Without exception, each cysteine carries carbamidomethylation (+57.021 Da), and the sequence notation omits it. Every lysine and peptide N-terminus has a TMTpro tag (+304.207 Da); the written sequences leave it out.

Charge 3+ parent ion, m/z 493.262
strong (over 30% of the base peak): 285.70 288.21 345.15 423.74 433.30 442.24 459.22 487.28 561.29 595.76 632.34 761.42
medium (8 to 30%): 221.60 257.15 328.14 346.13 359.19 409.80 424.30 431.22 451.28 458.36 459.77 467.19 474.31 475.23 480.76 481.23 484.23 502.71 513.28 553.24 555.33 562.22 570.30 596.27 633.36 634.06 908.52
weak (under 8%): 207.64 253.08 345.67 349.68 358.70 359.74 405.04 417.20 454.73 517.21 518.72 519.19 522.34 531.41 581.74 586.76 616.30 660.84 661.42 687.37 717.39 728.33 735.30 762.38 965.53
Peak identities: 221.60 -> b1^2 | 257.15 -> b2^2 | 285.70 -> b3^2 | 288.21 -> y2 | 359.19 -> b4^2 | 417.20 -> y3 | 423.74 -> b5^2 | 442.24 -> b1 | 454.73 -> y8^2 | 459.22 -> b6^2 | 474.31 -> y4 | 487.28 -> precursor-18^3 | 502.71 -> b7^2 | 513.28 -> b2 | 518.72 -> y10^2 | 522.34 -> b8-18^2 | 531.41 -> b8^2 | 561.29 -> y5 | 562.22 -> y5+i | 570.30 -> b3 | 586.76 -> b9-18^2 | 595.76 -> b9^2 | 632.34 -> y6 | 633.36 -> y6+i | 717.39 -> b4 | 761.42 -> y7 | 762.38 -> y7+i | 908.52 -> y8 | 965.53 -> y9
Possible peptides:
#1 HAGFEASGEIR | 99%
Modifications: only the fixed ones
Formula: C58[13C]7H101N17[15N]2O20
Monoisotopic mass: 1476.7646 Da
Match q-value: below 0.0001
From protein: YceI family protein (KY5_1886, A0A291Q641)
Residues: 146-156
Protein's organism: Streptomyces formicae

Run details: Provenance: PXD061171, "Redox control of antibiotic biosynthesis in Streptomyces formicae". Taxon: Streptomyces formicae. Protein digestion was performed with trypsin. MS/MS on Orbitrap Eclipse, fragmentation by CID. Expect fragment mass errors of up to 0.5 m/z.